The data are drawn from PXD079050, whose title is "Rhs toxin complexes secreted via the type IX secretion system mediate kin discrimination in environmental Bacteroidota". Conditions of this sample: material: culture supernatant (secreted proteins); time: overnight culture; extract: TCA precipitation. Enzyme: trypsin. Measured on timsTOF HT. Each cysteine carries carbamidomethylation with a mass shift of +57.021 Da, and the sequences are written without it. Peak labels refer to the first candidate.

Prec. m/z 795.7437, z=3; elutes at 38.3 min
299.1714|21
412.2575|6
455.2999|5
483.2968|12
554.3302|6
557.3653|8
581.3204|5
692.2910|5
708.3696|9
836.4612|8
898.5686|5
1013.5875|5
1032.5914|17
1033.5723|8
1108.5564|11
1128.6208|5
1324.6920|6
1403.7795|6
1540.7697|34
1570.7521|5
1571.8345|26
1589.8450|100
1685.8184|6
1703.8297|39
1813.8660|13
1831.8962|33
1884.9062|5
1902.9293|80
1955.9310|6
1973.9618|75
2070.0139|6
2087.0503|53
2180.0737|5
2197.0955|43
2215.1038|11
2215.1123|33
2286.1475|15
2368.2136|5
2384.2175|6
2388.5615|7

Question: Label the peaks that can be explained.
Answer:
m/z 708.3696: y7
m/z 836.4612: y8
m/z 1032.5914: y10
m/z 581.3204: y11(2+)
m/z 1324.6920: y12
m/z 1540.7697: y14
m/z 1703.8297: y15
m/z 1831.8962: y16
m/z 1902.9293: y17
m/z 1973.9618: y18
m/z 2087.0503: y19
m/z 2215.1038: y20
m/z 2286.1475: y21
m/z 299.1714: b3
m/z 412.2575: b4
m/z 483.2968: b5
m/z 554.3302: b6
m/z 1685.8184: y15-H2O
m/z 1813.8660: y16-H2O
m/z 1884.9062: y17-H2O
m/z 1955.9310: y18-H2O
m/z 2070.0139: y19-NH3
m/z 2197.0955: y20-H2O
m/z 455.2999: a5

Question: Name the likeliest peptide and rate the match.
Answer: VAQLAAQYSEYEPVKGSFVNGK
Chance of being right: 99%